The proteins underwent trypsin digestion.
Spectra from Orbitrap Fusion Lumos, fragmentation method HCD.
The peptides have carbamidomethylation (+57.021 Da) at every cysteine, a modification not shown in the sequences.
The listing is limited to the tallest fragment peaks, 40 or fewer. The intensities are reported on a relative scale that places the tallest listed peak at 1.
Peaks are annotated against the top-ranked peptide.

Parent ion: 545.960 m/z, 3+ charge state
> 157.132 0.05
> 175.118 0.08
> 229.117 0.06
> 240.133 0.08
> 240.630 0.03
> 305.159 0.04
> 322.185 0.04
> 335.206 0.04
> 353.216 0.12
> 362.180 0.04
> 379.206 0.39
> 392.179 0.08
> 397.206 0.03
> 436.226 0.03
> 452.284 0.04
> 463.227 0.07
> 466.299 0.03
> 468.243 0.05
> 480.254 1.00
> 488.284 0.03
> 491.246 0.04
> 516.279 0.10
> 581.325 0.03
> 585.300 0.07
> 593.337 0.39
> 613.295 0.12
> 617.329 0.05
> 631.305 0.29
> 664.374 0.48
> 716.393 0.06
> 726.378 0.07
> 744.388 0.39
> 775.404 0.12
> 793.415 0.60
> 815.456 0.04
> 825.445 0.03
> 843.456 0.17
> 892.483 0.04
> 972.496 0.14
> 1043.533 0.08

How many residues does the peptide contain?
Peptide length = 14 residues.

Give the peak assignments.
175.118  y1 +R
322.185  y2 +F
379.206  y3 +G
480.254  y4 +T
240.630  y4²⁺
593.337  y5 +I
664.374  y6 +A
793.415  y7 +E
892.483  y8 +V
240.133  b2 +(pyro)-QK
353.216  b3 +I
516.279  b4 +Y
631.305  b5 +D
744.388  b6 +L
843.456  b7 +V
972.496  b8 +E
1043.533  b9 +A
305.159  y2-NH3
362.180  y3-NH3
463.227  y4-NH3
775.404  y7-H2O
335.206  b3-H2O
613.295  b5-H2O
726.378  b6-H2O
825.445  b7-H2O
488.284  a4
716.393  a6
815.456  a7
229.117  int. DL
392.179  int. IYD
491.246  int. YDLV

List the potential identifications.
(pyro)-QKIYDLVEAITGFR, probability 0.99

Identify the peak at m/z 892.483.
m/z 892.483 is identified as y8, representing the last 8 residues (VEAITGFR), charge 1+.

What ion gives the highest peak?
For m/z 480.254, the assignment is y4: the last 4 residues (TGFR), charge 1+.